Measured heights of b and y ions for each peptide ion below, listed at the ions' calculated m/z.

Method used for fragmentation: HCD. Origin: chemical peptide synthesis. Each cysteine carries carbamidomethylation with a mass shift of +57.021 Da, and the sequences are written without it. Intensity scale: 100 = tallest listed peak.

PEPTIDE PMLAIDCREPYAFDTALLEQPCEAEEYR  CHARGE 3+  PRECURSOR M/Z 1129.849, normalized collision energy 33
175.119|11 (y1)
229.101|39 (b2)
338.182|21 (y2)
342.185|29 (b3)
413.222|29 (b4)
467.225|10 (y3)
478.693|1 (y7 2+)
526.306|7 (b5)
527.219|13 (y8 2+)
543.757|3 (b9 2+)
592.284|3 (b10 2+)
596.267|7 (y4)
641.333|7 (b6)
667.305|17 (y5)
673.815|7 (b11 2+)
709.334|11 (b12 2+)
768.854|3 (y12 2+)
782.868|5 (b13 2+)
796.347|8 (y6)
804.372|1 (y13 2+)
840.381|13 (b14 2+)
890.905|11 (b15 2+)
912.409|3 (y15 2+)
926.424|9 (b16 2+)
956.378|8 (y7)
982.966|2 (b17 2+)
1053.431|100 (y8)
1086.507|13 (b9)
1181.489|21 (y9)
1310.532|36 (y10)
1346.623|6 (b11)
1374.107|2 (y22 2+)
1417.660|8 (b12)
1423.616|23 (y11)
1431.621|1 (y23 2+)
1536.700|9 (y12)
1564.729|3 (b13)
1607.737|3 (y13)
1679.756|5 (b14)
1708.785|3 (y14)
1823.812|2 (y15)
1851.840|2 (b16)

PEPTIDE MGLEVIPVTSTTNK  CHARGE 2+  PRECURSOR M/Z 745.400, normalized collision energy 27
147.113|1 (y1)
189.069|6 (b2)
261.156|1 (y2)
302.153|9 (b3)
362.203|1 (y3)
424.230|1 (y8 2+)
431.196|14 (b4)
463.251|1 (y4)
480.772|1 (y9 2+)
530.264|24 (b5)
550.283|2 (y5)
643.348|10 (b6)
651.331|4 (y6)
750.399|1 (y7)
847.452|100 (y8)
940.517|1 (b9)
960.536|29 (y9)
1059.604|14 (y10)
1188.647|8 (y11)
1358.753|2 (y13)

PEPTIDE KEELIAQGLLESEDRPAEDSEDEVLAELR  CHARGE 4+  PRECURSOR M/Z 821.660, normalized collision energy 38
175.119|54 (y1)
258.145|7 (b2)
288.203|59 (y2)
301.187|9 (y5 2+)
417.246|22 (y3)
488.283|76 (y4)
500.271|8 (b4)
601.367|100 (y5)
613.356|9 (b5)
684.393|8 (b6)
700.435|34 (y6)
778.396|6 (b14 2+)
812.451|7 (b7)
829.478|17 (y7)
869.473|20 (b8)
944.505|16 (y8)
982.557|23 (b9)
1030.474|9 (y18 2+)
1062.526|7 (b19 2+)
1094.996|10 (y19 2+)
1151.538|11 (y20 2+)
1228.077|6 (b22 2+)
1292.599|8 (b23 2+)

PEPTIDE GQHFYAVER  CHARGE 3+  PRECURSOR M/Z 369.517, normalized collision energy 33
175.119|81 (y1)
186.087|2 (b2)
202.119|4 (y3 2+)
237.637|1 (y4 2+)
304.162|87 (y2)
323.146|36 (b3)
402.195|1 (b7 2+)
403.230|100 (y3)
461.233|1 (y7 2+)
470.215|16 (b4)
474.267|75 (y4)
633.278|6 (b5)
637.330|12 (y5)
704.315|4 (b6)
784.399|8 (y6)

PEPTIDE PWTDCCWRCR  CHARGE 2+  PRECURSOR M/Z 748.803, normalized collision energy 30
175.119|15 (y1)
284.139|22 (b2)
335.150|7 (y2)
385.187|4 (b3)
499.199|100 (y6 2+)
500.214|8 (b4)
607.237|5 (y8 2+)
700.276|14 (y9 2+)

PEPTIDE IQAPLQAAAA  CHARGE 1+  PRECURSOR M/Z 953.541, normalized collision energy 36
161.092|6 (y2)
242.150|67 (b2)
313.187|44 (b3)
410.240|100 (b4)
431.225|3 (y5)
523.324|5 (b5)
641.362|4 (y7)
651.382|4 (b6)
722.420|6 (b7)

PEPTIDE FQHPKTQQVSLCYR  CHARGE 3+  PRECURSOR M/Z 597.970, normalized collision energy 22
175.119|5 (y1)
276.134|32 (b2)
349.668|2 (y5 2+)
413.193|36 (b3)
434.227|3 (b7 2+)
547.791|33 (b9 2+)
591.307|5 (b10 2+)
611.297|11 (y4)
641.832|4 (y10 2+)
647.849|4 (b11 2+)
690.359|84 (y11 2+)
698.329|44 (y5)
758.888|100 (y12 2+)
797.397|14 (y6)
925.456|4 (y7)
995.506|3 (b8)

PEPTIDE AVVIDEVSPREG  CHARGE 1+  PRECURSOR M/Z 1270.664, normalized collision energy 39
171.113|85 (b2)
270.181|99 (b3)
361.183|3 (y3)
383.265|14 (b4)
458.236|64 (y4)
498.292|20 (b5)
545.268|18 (y5)
627.335|17 (b6)
644.336|42 (y6)
773.379|100 (y7)
888.406|6 (y8)
1066.589|4 (b10)

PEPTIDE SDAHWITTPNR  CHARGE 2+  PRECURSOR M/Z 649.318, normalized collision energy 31
175.119|11 (y1)
203.066|3 (b2)
386.215|13 (y3)
411.162|46 (b4)
487.262|15 (y4)
512.770|34 (y8 2+)
548.288|15 (y9 2+)
588.310|50 (y5)
597.242|32 (b5)
701.394|83 (y6)
710.326|16 (b6)
811.373|2 (b7)
887.473|100 (y7)
1024.532|3 (y8)

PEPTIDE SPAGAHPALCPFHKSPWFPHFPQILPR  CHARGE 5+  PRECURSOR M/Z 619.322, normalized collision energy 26
175.119|5 (y1)
185.092|50 (b2)
256.129|14 (b3)
261.127|7 (b6 2+)
272.172|5 (y2)
309.653|2 (b7 2+)
313.151|3 (b4)
345.172|8 (b8 2+)
362.229|57 (y6 2+)
384.188|4 (b5)
385.256|4 (y3)
435.763|16 (y7 2+)
448.549|3 (b13 3+)
481.729|3 (b10 2+)
491.247|18 (b14 3+)
498.340|8 (y4)
512.282|5 (y12 3+)
520.258|8 (b15 3+)
521.247|18 (b6)
530.256|2 (b11 2+)
541.293|2 (y13 3+)
552.819|21 (y9 2+)
583.991|7 (y14 3+)
626.398|6 (y5)
629.677|9 (y15 3+)
663.658|3 (b18 3+)
672.319|3 (b13 2+)
689.337|4 (b8)
711.051|7 (y17 3+)
719.393|4 (y11 2+)
723.451|100 (y6)
736.367|6 (b14 2+)
741.695|10 (b20 3+)
764.395|6 (y18 3+)
767.919|16 (y12 2+)
790.718|4 (b21 3+)
802.089|10 (y19 3+)
802.421|17 (b9)
811.436|20 (y13 2+)
825.768|5 (y20 3+)
858.119|27 (y21 3+)
870.520|13 (y7)
875.483|6 (y14 2+)
903.450|3 (b24 3+)
1007.578|4 (y8)
1104.631|7 (y9)

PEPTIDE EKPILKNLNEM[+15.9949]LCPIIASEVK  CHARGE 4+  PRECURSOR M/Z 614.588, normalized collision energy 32
147.113|18 (y1)
246.181|19 (y2)
258.145|11 (b2)
323.692|3 (y6 2+)
375.224|2 (y3)
393.896|3 (b10 3+)
428.761|31 (y8 2+)
442.908|14 (b11 3+)
462.256|22 (y4)
468.282|8 (b4)
508.776|5 (y9 2+)
525.819|6 (b9 2+)
533.293|56 (y5)
565.318|2 (y10 2+)
581.366|9 (b5)
590.340|18 (b10 2+)
646.377|100 (y6)
663.357|3 (y17 3+)
663.858|33 (b11 2+)
665.365|4 (b17 3+)
720.400|23 (b12 2+)
733.402|3 (y19 3+)
737.390|4 (b19 3+)
759.461|13 (y7)
800.415|19 (b13 2+)
856.514|85 (y8)
905.484|5 (b15 2+)

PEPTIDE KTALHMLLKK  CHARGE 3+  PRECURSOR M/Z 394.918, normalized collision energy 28
147.113|63 (y1)
275.208|30 (y2)
276.169|21 (b5 2+)
316.712|9 (y5 2+)
341.689|6 (b6 2+)
385.241|29 (y6 2+)
388.292|20 (y3)
398.231|11 (b7 2+)
414.271|15 (b4)
441.783|23 (y7 2+)
477.302|30 (y8 2+)
501.376|36 (y4)
518.820|25 (b9 2+)
527.826|100 (y9 2+)
551.330|23 (b5)
632.416|46 (y5)
682.370|5 (b6)
769.475|22 (y6)
795.455|8 (b7)
882.559|9 (y7)
908.539|17 (b8)

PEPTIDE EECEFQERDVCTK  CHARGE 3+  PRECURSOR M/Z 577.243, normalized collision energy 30
147.113|6 (y1)
248.160|9 (y2)
259.092|2 (b2)
389.697|4 (y6 2+)
408.191|5 (y3)
454.219|19 (y7 2+)
507.260|7 (y4)
518.248|37 (y8 2+)
591.782|100 (y9 2+)
656.304|75 (y10 2+)
736.319|92 (y11 2+)
778.388|2 (y6)
800.840|6 (y12 2+)
907.430|4 (y7)
1035.489|2 (y8)
1182.557|1 (y9)